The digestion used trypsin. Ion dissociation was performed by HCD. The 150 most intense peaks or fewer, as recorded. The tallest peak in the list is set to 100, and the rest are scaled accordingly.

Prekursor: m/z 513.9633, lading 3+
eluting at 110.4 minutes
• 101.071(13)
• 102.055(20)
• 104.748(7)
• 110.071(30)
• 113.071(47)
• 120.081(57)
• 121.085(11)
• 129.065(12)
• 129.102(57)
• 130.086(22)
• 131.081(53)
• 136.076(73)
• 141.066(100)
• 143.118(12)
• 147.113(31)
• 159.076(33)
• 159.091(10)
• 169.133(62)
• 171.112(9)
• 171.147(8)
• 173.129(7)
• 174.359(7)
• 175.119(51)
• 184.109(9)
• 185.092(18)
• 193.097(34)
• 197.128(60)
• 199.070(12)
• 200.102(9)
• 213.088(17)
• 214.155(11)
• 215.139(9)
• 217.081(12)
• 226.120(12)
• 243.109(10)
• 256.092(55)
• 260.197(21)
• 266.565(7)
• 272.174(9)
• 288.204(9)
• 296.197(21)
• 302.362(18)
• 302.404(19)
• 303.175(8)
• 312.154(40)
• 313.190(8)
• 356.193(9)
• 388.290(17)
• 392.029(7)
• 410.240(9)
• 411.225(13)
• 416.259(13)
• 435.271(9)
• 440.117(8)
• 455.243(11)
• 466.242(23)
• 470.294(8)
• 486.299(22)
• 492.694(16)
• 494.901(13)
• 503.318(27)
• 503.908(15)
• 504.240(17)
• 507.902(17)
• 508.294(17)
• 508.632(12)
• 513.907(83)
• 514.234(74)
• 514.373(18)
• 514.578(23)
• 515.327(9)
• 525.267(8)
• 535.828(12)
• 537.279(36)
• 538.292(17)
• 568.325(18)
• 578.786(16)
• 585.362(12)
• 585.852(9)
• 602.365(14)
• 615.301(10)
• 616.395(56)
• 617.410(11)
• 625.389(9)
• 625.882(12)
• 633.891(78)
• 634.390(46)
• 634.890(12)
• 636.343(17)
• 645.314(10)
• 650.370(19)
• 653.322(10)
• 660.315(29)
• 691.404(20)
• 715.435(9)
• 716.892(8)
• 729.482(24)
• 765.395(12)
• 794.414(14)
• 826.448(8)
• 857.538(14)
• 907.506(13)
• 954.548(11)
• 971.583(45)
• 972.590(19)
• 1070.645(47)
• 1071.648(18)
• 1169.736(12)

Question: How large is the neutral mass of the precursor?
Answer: Multiplying (m/z − 1.00728) by 3 gives a neutral mass of 1538.868 Da.

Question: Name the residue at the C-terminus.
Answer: K, that is, lysine.

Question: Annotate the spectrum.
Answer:
- y1 +K, 147.113
- y2 +L, 260.197
- y3 +K, 388.290
- y4 +D, 503.318
- y5 +I, 616.395
- y6 +I, 729.482
- y7 +Q, 857.538
- y8 +N, 971.583
- y8 2+, 486.299
- y9 +V, 1070.645
- y9 2+, 535.828
- y10 +V, 1169.736
- y10 2+, 585.362
- y11 2+ +P, 633.891
- y12 2+ +D, 691.404
- b2 +GT, 159.076
- y1-H2O, 129.102
- y1-NH3, 130.086
- y8-NH3, 954.548
- y11-NH3 2+, 625.389
- b2-H2O, 141.066
- b3-H2O, 256.092
- a2, 131.081
- p-NH3 3+, 508.294
- int. PVV, 296.197
- int. DPV, 312.154
- int. VVN, 313.190
- int. NQI, 356.193
- int. PVVN, 410.240
- int. DPVV, 411.225
- int. IIDK, 470.294
- int. PVVNQ, 538.292
- immonium Q, 101.071
- p-NH3 3+ M+1, 508.632
- y11-NH3 2+ M+1, 625.882
- y11 2+ M+1, 634.390
- y11 2+ M+2, 634.890
- y8 M+1, 972.590
- y9 M+1, 1071.648

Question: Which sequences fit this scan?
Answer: GTDPVVNQIIDKLK
Probability correct: 99%
Alternative assignments: nothing close
Probably co-isolated: LGFHLPLEVAYQR, charge 3, m/z 514.95; its peaks: b2 171.112, y1 175.119, y2 303.175, b4 455.243, y3 466.242, y4 537.279, b5 568.325, y5 636.343, y6 765.395, b8 907.506